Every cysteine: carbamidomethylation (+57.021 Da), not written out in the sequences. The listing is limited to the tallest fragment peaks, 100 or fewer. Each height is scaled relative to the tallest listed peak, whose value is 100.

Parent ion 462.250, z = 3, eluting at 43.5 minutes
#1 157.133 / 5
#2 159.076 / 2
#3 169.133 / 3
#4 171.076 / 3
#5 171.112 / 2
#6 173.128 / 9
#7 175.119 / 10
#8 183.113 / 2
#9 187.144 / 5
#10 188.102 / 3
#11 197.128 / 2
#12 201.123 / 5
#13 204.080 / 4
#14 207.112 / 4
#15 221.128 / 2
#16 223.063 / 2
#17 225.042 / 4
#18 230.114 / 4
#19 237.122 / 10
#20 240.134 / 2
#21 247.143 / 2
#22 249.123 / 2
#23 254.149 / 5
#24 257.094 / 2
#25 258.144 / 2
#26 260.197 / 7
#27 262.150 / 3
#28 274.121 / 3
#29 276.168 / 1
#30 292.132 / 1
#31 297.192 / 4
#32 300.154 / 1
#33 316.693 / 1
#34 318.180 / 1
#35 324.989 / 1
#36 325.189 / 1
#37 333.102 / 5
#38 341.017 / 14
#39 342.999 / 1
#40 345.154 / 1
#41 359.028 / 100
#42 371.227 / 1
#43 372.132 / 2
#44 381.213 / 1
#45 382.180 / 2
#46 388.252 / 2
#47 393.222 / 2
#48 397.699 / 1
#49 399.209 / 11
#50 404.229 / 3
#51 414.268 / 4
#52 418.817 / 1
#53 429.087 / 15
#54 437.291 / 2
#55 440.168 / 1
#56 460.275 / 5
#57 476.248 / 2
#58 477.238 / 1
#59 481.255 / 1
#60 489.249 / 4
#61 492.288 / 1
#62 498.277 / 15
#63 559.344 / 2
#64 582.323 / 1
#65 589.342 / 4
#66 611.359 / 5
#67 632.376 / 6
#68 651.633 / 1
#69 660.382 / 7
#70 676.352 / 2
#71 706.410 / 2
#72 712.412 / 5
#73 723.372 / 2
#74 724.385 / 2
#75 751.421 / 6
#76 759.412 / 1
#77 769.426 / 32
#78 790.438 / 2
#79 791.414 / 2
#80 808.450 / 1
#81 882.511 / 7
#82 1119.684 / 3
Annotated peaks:
y1 +R 175.119
y2 +S 262.150
y3 +H 399.209
y4 +V 498.277
y5 +I 611.359
y6 +T 712.412
y7 +G 769.426
y8 +I 882.511
y9^2 +T 492.288
b2 +LC 274.121
b3 +A 345.154
y3-NH3 382.180
y4-NH3 481.255
y7-H2O 751.421
AGT internal 230.114
GTIV internal 371.227
Proposed peptide: LCAGTIGTIVHSR (99%)
PTMs: only the fixed ones
Molecular formula: C58H101N19O18S
Intensity explained: 27%
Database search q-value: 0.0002
Order taken from the database: L1-C2

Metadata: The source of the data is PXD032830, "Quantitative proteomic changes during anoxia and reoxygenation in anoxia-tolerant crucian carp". Experimental condition: organism: Carassius carassius. Proteolytic enzyme: trypsin. Spectra from Q Exactive.